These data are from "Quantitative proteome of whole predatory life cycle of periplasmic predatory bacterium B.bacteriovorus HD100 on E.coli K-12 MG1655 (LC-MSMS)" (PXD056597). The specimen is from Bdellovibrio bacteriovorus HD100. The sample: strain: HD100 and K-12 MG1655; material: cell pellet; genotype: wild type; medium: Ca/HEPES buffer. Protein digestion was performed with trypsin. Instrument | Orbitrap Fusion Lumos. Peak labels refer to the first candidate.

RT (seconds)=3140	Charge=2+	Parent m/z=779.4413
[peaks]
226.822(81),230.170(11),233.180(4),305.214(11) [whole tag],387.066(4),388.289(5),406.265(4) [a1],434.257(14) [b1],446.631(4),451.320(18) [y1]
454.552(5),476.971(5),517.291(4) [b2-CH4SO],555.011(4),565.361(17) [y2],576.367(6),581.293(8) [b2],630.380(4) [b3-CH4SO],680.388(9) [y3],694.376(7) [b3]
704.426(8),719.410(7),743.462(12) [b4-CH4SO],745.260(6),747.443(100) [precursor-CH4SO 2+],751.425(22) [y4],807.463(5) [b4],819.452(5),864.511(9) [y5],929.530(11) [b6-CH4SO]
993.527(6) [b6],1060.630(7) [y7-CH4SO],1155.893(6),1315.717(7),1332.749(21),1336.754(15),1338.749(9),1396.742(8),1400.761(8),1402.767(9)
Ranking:
1. (+304.21)-EM(+15.99)IIADNK(+304.21) (confidence 99%)
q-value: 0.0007; Species: Bdellovibrio bacteriovorus; Residues the ladder does not order: none